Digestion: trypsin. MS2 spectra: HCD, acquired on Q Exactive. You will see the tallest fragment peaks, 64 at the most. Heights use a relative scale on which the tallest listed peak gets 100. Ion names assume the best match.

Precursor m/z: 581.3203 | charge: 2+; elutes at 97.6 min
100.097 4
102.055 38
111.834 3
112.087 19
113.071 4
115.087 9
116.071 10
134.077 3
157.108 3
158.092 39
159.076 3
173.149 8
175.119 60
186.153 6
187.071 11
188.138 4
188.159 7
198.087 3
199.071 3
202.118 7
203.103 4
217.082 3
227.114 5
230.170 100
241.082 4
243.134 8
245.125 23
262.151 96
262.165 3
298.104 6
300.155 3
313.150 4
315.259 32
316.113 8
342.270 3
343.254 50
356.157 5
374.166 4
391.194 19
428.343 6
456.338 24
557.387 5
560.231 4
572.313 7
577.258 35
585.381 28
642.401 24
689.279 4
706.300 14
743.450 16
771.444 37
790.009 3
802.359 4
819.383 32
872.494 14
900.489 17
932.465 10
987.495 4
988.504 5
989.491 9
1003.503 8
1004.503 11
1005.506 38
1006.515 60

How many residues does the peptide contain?
Its length is 8 residues.

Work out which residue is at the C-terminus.
R, arginine.

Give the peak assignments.
175.119 y1
262.151 y2
391.194 y3
577.258 y5
706.300 y6
819.383 y7
343.254 b1
456.338 b2
585.381 b3
642.401 b4
771.444 b5
900.489 b6
157.108 y1-H2O
158.092 y1-NH3
245.125 y2-NH3
374.166 y3-NH3
560.231 y5-NH3
689.279 y6-NH3
802.359 y7-NH3
315.259 a1
428.343 a2
557.387 a3
743.450 a5
872.494 a6
572.313 parent-H2O^2
159.076 internal EG-CO
187.071 internal EG
199.071 internal ES-H2O
217.082 internal ES
243.134 internal LE
298.104 internal EGE-H2O
300.155 internal LEG
316.113 internal EGE
102.055 imm E
112.087 imm R-NH3
230.170 cleaved tag

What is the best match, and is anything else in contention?
(tmt)-LLEGEESR
ID confidence: near certain

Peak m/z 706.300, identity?
m/z 706.300, ion y6, the last 6 residues (EGEESR), charge 1+.

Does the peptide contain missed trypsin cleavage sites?
No missed sites.

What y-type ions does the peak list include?
y1, y2, y3, y5, y6 and y7.